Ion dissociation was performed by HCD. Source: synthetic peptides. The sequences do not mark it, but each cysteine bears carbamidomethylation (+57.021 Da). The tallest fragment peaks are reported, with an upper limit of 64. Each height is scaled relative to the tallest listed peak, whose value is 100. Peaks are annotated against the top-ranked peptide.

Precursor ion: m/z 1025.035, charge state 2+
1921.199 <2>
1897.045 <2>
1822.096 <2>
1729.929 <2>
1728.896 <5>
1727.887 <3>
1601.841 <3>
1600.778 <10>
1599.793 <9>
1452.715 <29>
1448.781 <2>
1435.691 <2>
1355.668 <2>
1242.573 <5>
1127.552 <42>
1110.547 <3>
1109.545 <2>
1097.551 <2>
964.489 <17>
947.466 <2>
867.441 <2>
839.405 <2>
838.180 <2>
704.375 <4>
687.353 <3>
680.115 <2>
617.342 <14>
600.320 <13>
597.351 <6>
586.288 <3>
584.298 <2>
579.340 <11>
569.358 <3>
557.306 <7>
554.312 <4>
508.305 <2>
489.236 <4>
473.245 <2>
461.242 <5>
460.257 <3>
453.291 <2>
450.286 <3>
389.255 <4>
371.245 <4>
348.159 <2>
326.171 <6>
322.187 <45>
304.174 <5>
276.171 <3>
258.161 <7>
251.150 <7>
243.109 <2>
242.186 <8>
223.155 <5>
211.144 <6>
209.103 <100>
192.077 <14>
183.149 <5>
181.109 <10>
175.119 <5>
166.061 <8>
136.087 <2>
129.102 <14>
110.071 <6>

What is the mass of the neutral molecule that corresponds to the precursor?
Neutral mass: 2048.055 Da; formula: (m/z − 1.00728) × 2.

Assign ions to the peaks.
175.12 y1+ | 617.34 y5+ | 704.38 y6+ | 867.44 y7+ | 964.49 y8+ | 1127.55 y9+ | 1242.57 y10+ | 1355.67 y11+ | 1452.72 y12+ | 1599.79 y13+ | 209.10 b2+ | 322.19 b3+ | 450.29 b4+ | 597.35 b5+ | 1727.89 b15+ | 600.32 y5-NH3+ | 687.35 y6-NH3+ | 947.47 y8-NH3+ | 1109.55 y9-H2O+ | 1435.69 y12-NH3+ | 304.17 b3-H2O+ | 579.34 b5-H2O+ | 181.11 a2+ | 569.36 a5+ | 183.15 int PI-CO | 211.14 int PI | 223.16 int HI-CO | 242.19 int IK | 251.15 int HI | 276.17 int KF | 326.17 int PID | 348.16 int PYS | 389.26 int IKF | 489.24 int PIDY | 586.29 int PIDYP | 110.07 immonium H | 1728.90 b15+ isotope

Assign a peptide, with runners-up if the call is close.
AHIKFPIDYPYSPPTFR, 99%

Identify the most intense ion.
m/z 209.103 represents b2+, namely the first 2 residues (AH), charge 1+.

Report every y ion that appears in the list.
y1, y5, y6, y7, y8, y9, y10, y11, y12 and y13.

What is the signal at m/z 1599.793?
m/z 1599.793 is due to y13+, that is, the last 13 residues (FPIDYPYSPPTFR), charge 1+.

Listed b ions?
b2, b3, b4, b5 and b15.